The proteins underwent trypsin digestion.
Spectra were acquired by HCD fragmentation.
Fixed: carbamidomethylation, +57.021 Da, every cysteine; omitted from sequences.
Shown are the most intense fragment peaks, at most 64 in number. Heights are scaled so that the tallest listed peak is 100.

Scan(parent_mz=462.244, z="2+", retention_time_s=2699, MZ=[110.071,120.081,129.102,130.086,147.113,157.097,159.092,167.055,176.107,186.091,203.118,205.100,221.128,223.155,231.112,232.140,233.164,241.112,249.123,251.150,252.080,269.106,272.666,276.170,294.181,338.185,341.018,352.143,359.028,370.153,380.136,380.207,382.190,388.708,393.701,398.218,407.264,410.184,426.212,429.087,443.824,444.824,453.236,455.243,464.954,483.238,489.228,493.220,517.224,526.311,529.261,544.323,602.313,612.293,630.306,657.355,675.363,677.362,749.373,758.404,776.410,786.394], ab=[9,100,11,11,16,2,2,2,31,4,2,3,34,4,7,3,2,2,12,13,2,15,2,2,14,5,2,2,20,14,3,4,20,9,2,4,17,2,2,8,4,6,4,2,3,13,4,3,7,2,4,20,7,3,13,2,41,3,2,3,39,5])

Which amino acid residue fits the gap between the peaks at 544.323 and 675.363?
The interval measures 131.040 and matches methionine (M), residue mass 131.040.

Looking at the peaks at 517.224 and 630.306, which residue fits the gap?
Gap of 113.082 observed, consistent with residue mass 113.084 for leucine or isoleucine (L/I).

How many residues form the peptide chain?
7 residues in total.

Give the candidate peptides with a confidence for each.
FTMHLFK - 99%

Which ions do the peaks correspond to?
110.071,immonium H
120.081,immonium F
129.102,y1-H2O
130.086,y1-NH3
147.113,y1
221.128,a2
223.155,internal HL-CO
231.112,b2-H2O
241.112,internal MH-CO
249.123,b2
251.150,internal HL
269.106,internal MH
272.666,y4^2
276.170,y2-H2O
294.181,y2
338.185,y5^2
352.143,internal TMH-H2O
370.153,internal TMH
382.190,internal MHL
388.708,y6^2
398.218,internal HLF
407.264,y3
453.236,p-H2O^2
483.238,internal TMHL
489.228,a4
517.224,b4
526.311,y4-H2O
529.261,internal MHLF
544.323,y4
602.313,a5
612.293,b5-H2O
630.306,b5
675.363,y5
758.404,y6-H2O
776.410,y6

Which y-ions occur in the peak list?
y1, y2, y3, y4, y5 and y6.